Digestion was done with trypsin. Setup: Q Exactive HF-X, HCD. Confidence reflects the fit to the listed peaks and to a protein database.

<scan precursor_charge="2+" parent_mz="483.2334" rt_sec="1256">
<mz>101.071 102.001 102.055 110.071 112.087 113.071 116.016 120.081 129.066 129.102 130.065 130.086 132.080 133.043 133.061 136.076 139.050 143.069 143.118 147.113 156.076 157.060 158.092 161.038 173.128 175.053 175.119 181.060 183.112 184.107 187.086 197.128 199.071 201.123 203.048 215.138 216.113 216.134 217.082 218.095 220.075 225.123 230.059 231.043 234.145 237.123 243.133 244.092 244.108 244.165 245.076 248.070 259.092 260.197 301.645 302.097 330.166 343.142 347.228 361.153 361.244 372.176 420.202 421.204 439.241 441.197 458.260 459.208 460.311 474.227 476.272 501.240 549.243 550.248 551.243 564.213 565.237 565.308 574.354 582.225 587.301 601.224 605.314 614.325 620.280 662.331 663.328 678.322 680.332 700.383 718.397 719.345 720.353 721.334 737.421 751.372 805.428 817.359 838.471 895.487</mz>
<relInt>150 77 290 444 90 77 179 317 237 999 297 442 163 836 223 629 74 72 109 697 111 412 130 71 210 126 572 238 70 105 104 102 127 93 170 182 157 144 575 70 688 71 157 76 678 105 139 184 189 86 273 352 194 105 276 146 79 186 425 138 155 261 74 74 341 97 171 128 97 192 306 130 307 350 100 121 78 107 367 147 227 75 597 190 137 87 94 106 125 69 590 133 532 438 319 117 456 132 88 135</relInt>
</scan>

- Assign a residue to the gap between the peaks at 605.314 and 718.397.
  The gap comes to 113.083. The residue that fits is leucine or isoleucine (L/I), residue mass 113.084.

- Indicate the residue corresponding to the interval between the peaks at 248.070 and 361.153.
  Observed difference: 113.083. Matching residue: leucine or isoleucine (L/I). Residue mass: 113.084.

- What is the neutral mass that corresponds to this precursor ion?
  964.452 Da, from (m/z − 1.00728) × 2.

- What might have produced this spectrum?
  C[Carbamidomethyl]SLEELSK (99%)

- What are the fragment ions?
  102.055: immonium E, 129.102: y1-H2O, 130.086: y1-NH3, 133.043: a1, 147.113: y1, 216.134: y2-H2O, 220.075: a2, 230.059: b2-H2O, 234.145: y2, 248.070: b2, 330.166: int(SLE), 343.142: b3-H2O, 347.228: y3, 361.153: b3, 372.176: int(LEE), 458.260: y4-H2O, 459.208: int(SLEE), 474.227: precursor-H2O^2, 476.272: y4, 587.301: y5-H2O, 601.224: b5-H2O, 605.314: y5, 700.383: y6-H2O, 718.397: y6, 805.428: y7